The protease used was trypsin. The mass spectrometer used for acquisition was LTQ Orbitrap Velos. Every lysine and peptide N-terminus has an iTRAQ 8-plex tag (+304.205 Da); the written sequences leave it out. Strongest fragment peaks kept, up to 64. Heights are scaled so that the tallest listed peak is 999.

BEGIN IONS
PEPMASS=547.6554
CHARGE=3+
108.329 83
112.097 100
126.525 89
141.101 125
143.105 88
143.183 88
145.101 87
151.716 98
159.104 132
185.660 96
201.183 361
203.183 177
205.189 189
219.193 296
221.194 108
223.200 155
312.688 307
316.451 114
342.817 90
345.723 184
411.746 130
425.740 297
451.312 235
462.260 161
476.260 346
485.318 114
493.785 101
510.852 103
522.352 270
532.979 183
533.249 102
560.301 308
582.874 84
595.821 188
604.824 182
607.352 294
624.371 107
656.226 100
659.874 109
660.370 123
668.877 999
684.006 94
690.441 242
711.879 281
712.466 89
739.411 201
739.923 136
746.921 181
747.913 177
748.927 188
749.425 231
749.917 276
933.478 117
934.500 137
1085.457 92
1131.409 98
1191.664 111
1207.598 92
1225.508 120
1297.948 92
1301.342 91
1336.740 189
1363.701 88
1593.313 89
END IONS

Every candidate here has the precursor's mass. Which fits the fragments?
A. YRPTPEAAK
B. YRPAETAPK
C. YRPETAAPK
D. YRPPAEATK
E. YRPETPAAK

E
b and y ions matched in the spectrum: 7 for A, 4 for B, 8 for C, 4 for D and 10 for E.

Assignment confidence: 98%
Peak labels: 312.69 is b2 2+, 345.72 is y4 2+, 425.74 is b4 2+, 451.31 is y1, 476.26 is b5 2+, 522.35 is y2, 560.30 is b7 2+, 595.82 is b8 2+, 607.35 is b2-NH3, 624.37 is b2, 690.44 is y4, 934.50 is b5-NH3